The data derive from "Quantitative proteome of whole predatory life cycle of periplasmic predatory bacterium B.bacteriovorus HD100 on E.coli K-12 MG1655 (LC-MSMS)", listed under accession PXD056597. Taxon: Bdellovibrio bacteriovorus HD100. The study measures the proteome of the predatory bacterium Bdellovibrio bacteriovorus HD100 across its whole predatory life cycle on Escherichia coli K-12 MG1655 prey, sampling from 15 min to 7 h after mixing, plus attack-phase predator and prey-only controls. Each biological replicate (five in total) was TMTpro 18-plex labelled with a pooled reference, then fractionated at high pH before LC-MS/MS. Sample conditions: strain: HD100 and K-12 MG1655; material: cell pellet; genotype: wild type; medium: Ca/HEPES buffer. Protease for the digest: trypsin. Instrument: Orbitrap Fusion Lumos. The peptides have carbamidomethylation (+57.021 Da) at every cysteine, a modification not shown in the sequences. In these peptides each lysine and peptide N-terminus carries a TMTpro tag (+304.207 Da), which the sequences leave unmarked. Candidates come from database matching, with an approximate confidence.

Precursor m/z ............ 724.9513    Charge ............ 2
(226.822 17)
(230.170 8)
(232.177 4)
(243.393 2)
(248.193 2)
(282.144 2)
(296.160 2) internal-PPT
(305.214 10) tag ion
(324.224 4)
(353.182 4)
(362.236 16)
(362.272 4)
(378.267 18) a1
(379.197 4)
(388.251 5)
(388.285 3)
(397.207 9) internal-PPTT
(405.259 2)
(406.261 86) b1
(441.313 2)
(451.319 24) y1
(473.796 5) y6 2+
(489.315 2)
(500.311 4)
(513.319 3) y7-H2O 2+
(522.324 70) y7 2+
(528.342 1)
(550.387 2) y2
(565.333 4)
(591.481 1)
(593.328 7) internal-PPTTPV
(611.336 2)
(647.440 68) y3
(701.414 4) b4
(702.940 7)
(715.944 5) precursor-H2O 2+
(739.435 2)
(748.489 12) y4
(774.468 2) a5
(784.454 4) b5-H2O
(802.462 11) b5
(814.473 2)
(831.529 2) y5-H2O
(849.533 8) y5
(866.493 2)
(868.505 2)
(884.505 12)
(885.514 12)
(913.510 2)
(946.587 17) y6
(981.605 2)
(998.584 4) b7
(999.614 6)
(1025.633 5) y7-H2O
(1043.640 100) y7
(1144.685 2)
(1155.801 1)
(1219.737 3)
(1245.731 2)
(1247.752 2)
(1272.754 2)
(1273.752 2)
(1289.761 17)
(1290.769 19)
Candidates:
- TPPTTPVK [99%]
Mass error: -1.0 ppm; Share of listed intensity explained: 71%; Bond coverage: 7 of 7; Protein: Regulatory protein (phcB, Q6MIS7); Observed mass: 1447.888 Da